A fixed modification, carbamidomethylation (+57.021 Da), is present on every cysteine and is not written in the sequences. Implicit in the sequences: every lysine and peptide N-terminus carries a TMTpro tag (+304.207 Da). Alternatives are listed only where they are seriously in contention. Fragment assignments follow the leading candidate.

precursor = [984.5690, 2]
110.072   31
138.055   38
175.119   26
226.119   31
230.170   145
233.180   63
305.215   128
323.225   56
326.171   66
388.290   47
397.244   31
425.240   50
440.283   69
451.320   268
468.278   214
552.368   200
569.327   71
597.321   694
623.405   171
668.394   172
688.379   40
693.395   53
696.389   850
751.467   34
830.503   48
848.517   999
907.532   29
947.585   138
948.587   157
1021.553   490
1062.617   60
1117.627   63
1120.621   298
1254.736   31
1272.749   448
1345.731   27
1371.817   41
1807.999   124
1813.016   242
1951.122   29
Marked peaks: 848.517: y5, 696.389: b3, 597.321: b2, 1021.553: b6, 1272.749: y9, 1120.621: b7, 451.320: y1, 468.278: b1, 552.368: y2, 668.394: a3, 623.405: y3, 948.587: y6 13C, 947.585: y6, 305.215: cleaved tag, 569.327: a2, 440.283: a1, 326.171: internal EVP, 1062.617: y7, 425.240: internal VPLD, 830.503: y5-H2O, 1371.817: y10, 751.467: y4, 1254.736: y9-H2O, 226.119: internal PQ, 1345.731: b9
Best hit: YEVPLDVPQATK (99%)
Mods: only the fixed ones; Elemental formula: C78[13C]14H148N16[15N]4O26; Monoisotopic mass: 1967.1225 Da; Bonds covered: 10 of 11; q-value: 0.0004; Source protein: Lysosomal alpha-glucosidase-like isoform X1 (LOC103061161, A0A9F5J2F5); Neutral mass: 1967.123 Da; Stretches of unproven order: P4-L5

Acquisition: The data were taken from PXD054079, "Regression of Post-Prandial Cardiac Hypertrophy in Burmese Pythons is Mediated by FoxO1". Organism of origin: Python bivittatus. The sample: material: heart ventricle tissue; mixed: pooled feeding timepoints (TMT multiplex). Enzymatic digestion was performed using trypsin. Data were collected on Q Exactive HF-X. The peak lists were processed by MaxQuant, which moves fragments of known charge to their 1+ m/z.